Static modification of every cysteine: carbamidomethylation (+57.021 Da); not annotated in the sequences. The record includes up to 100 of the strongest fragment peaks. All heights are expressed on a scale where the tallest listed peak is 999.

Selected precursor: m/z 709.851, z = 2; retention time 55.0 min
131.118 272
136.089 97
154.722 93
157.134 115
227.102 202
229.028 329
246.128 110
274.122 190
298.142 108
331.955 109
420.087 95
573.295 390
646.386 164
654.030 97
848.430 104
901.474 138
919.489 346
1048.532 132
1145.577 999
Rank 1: LCPEASDIATSVR
Confidence: 0.90
Formula: C58H99N17O22S
Calculated monoisotopic mass: 1417.6871 Da
Explained intensity: 71%
Cleavages seen: 5 of 12
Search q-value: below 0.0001
Order not fixed by the main ion series: L1-C2, S6-D7, I8-R13
Assigned peaks:
y11+ 1145.58
y11++ 573.30
y9+ 919.49
internal PE 227.10
b2+ 274.12
y6+ 646.39
y9-H2O+ 901.47
y10+ 1048.53
a2+ 246.13
internal PEA 298.14
y8+ 848.43

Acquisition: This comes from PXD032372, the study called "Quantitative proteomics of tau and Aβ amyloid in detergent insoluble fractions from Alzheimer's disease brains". Material from Homo sapiens was analysed. Conditions of this sample: material: frontal cortex; clinical group: Alzheimer's disease. enzyme=trypsin. Peptides were fragmented with HCD and the spectra were recorded on Orbitrap Eclipse.